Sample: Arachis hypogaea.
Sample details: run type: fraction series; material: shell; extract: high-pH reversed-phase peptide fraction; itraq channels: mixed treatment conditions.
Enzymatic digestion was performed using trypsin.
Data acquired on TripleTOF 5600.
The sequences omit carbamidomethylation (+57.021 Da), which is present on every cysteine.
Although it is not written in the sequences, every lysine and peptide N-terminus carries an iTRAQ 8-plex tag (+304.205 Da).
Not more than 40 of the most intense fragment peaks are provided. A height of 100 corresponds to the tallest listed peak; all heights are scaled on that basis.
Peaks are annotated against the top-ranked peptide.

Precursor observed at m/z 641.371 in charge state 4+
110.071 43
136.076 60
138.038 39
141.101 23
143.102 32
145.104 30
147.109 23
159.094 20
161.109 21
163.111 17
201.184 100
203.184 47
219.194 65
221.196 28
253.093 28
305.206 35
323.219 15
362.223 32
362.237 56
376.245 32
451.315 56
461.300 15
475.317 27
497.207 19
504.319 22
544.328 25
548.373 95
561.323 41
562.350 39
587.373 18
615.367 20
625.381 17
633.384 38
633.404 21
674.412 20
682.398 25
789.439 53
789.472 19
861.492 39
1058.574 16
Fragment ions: 451.315: y1; 548.373: y2; 544.328: y9^3; 362.237: b1; 475.317: b2; 562.350: b3; 633.384: b4; 861.492: b6; 615.367: b4-H2O; 110.071: imm(H)
First choice: GISALDAPGKPFHDPK
P(correct): 0.99
Modified residues: only the fixed ones; Molecular formula: C96[13C]21H188N29[15N]3O31; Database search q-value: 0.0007; Species: Arachis hypogaea; Order not fixed by the main ion series: L5-D6, P8-D14